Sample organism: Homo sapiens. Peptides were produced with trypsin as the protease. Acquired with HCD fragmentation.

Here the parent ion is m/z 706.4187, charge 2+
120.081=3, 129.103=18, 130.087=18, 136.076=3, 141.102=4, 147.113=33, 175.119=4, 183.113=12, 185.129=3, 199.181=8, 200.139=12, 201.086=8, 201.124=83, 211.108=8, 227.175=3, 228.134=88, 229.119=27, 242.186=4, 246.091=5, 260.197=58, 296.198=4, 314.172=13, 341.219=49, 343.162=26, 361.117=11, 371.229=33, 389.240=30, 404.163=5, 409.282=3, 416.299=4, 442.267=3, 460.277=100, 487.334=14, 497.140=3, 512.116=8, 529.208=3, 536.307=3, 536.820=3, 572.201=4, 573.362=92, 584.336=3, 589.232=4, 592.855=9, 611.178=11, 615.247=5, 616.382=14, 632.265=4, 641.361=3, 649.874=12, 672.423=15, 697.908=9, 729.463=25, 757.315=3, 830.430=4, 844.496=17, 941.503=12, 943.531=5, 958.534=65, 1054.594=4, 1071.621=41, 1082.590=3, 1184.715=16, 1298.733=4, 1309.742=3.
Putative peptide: INLLNDLEARLK
Conf.: 99%
Molecular formula: C62H110N18O19 | Theoretical neutral mass: 1410.8195 Da | Precursor error: +2.4 ppm | Explained intensity: 64% | Cleavages seen: 11 of 11 | Protein's organism: Homo sapiens
Explained peaks:
m/z 129.103: y1-H2O
m/z 130.087: y1-NH3
m/z 147.113: y1
m/z 199.181: int. LL-CO
m/z 200.139: a2
m/z 201.086: int. EA
m/z 201.124: int. DL-CO
m/z 211.108: b2-NH3
m/z 227.175: int. LL
m/z 228.134: b2
m/z 229.119: int. DL
m/z 242.186: y2-H2O
m/z 260.197: y2
m/z 314.172: int. LEA
m/z 341.219: b3
m/z 343.162: int. LND
m/z 416.299: y3
m/z 487.334: y4
m/z 536.307: y9++
m/z 584.336: y10-NH3++
m/z 592.855: y10++
m/z 616.382: y5
m/z 641.361: y11-NH3++
m/z 649.874: y11++
m/z 697.908: precursor-NH3++
m/z 729.463: y6
m/z 844.496: y7
m/z 941.503: y8-NH3
m/z 958.534: y8
m/z 1054.594: y9-NH3
m/z 1071.621: y9
m/z 1184.715: y10
m/z 1298.733: y11